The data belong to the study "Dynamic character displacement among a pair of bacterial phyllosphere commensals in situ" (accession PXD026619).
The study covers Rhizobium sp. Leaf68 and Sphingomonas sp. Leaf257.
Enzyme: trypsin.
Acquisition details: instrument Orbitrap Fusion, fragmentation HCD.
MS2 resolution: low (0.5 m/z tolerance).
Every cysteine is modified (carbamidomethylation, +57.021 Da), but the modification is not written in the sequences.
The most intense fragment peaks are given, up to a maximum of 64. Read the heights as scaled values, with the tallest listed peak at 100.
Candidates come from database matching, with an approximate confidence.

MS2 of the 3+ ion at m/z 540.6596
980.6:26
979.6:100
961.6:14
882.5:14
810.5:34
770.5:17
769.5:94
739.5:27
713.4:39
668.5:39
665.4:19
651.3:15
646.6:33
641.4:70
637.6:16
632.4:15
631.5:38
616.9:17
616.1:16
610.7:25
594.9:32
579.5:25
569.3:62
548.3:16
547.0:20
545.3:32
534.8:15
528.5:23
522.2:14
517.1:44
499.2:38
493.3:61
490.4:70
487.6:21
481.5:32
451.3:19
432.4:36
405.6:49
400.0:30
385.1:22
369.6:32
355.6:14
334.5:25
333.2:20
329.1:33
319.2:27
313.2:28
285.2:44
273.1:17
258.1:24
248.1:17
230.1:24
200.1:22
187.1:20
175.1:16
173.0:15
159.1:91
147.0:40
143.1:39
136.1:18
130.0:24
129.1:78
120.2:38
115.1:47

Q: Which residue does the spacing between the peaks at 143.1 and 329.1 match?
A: The gap amounts to 186.0; the matching residue is tryptophan (W) at residue mass 186.1.

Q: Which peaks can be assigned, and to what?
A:
a2: 115.1
y1-H2O: 129.1
b2: 143.1
y1: 147.0
W immonium: 159.1
y2: 248.1
y5^2: 285.2
y3: 319.2
b3: 329.1
b7^2: 369.6
y7^2: 385.1
y4: 432.4
y9^2: 490.4
y13^3: 493.3
precursor-H2O^3: 534.8
y10^2: 547.0
y5: 569.3
b11^2: 594.9
b6: 641.4
y12^2: 646.6
b12^2 or y6-NH3: 651.3
y6: 668.5
y13^2: 739.5
y7: 769.5
y7 M+1: 770.5
y8: 882.5
y9-H2O: 961.6
y9: 979.6
y9 M+1: 980.6

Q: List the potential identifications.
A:
  AAWAKLPITVHIATK, 99%

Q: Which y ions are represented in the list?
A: y1, y2, y3, y4, y5, y6, y7, y8, y9, y10, y12 and y13.

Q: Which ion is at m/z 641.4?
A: The ion observed at m/z 641.4 is b6. It represents the first 6 residues (AAWAKL), charge 1+.

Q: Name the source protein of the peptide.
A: FdhF/YdeP family oxidoreductase (HKX05_07775, A0A7Y7QSN9, Sphingomonas sanguinis), residues 481 to 495 (shared; other genes: 3).

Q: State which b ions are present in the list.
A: b2, b3, b6, b7 and b11.